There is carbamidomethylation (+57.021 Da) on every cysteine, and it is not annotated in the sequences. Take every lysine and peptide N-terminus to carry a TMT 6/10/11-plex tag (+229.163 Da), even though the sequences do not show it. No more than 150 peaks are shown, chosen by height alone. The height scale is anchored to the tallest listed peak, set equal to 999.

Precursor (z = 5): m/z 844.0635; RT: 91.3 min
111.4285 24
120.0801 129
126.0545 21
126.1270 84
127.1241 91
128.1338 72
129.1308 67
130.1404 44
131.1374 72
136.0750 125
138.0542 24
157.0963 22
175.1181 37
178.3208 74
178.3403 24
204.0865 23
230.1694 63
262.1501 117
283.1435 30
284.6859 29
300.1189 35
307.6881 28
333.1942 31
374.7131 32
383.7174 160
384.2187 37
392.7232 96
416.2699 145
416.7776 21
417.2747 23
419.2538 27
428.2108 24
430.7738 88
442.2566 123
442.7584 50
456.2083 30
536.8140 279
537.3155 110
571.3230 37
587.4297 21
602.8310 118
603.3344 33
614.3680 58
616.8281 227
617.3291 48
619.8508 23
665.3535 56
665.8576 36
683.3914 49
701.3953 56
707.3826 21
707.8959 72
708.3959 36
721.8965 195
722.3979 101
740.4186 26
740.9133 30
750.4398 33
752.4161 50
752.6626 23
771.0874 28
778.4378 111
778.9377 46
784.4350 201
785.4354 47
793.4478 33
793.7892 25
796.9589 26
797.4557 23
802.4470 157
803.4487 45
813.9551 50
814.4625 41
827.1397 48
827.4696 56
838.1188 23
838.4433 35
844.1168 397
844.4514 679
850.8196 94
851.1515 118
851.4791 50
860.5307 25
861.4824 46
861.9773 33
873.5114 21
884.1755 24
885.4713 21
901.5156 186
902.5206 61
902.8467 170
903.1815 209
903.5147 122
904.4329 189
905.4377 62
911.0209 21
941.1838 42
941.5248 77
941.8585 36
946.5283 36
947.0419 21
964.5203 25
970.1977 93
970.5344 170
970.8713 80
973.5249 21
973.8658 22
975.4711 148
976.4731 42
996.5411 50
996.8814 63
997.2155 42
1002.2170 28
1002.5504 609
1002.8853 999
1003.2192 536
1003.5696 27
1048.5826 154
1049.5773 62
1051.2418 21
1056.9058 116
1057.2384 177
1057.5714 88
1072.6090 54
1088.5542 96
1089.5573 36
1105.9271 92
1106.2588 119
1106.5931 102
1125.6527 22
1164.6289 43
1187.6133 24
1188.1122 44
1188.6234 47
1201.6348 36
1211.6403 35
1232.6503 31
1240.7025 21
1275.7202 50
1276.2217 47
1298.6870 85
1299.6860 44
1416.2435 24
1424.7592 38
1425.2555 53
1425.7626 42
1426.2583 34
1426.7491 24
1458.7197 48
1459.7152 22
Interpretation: SVPTSTVFYPSDGVATEKAVELAANTKGICFIR
How sure: very strong
Alternative assignments: nothing close
Modified residues: only the fixed ones | Molecular formula: C181[13C]12H310N43[15N]3O56S | Calculated mass: 4215.2858 Da | Cleavages seen: 20 of 32 | Protein: Transketolase (TKT, P29401) | Species: Homo sapiens | Observed mass: 4215.281 Da | Order not fixed by the main ion series: S1-V2, P3-T4, G13-V14, A23-I32
Fragment matches:
1002.89,y24+++ isotope
1002.55,y24+++
1003.22,y24+++ 2nd isotope
903.18,y21+++ isotope
784.44,b6-H2O
901.52,b7
1057.24,y25+++ isotope
970.53,y23+++ isotope
902.85,y21+++
802.45,b6
1048.58,b8
416.27,b2
120.08,immonium F
136.08,immonium Y
903.51,y21+++ 2nd isotope
1106.26,y26+++ isotope
851.15,y19+++ isotope
1056.91,y25+++
1106.59,y26+++ 2nd isotope
850.82,y19+++
970.20,y23+++
1105.93,y26+++
127.12,reporter
1057.57,y25+++ 2nd isotope
126.13,reporter
970.87,y23+++ 2nd isotope
941.52,y22+++ isotope
131.14,reporter
128.13,reporter
129.13,reporter
230.17,tag ion
1049.58,b8 isotope
902.52,b7 isotope
614.37,b4
827.47,y18+++ isotope
701.40,b5
1275.72,y19++
851.48,y19+++ 2nd isotope
683.39,b5-H2O
827.14,y18+++
785.44,b6-H2O isotope
1276.22,y19++ isotope
861.48,y13++
803.45,b6 isotope
130.14,reporter
941.18,y22+++
175.12,y1
941.86,y22+++ 2nd isotope
1201.63,y29+++
946.53,y15++
1211.64,b9
300.12,internal-PSD
793.45,y17+++
861.98,y13++ isotope
750.44,y16+++
456.21,internal-PSDGV
740.91,y11++ isotope
796.96,y12++
740.42,y11++
793.79,y17+++ isotope
797.46,y12++ isotope
417.27,b2 isotope
157.10,internal-GV
911.02,y14++

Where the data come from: The analysed material came from Homo sapiens. Conditions of this sample: material: cultured cells. The proteins were cleaved with trypsin. Spectra from Orbitrap Fusion Lumos, fragmentation method HCD.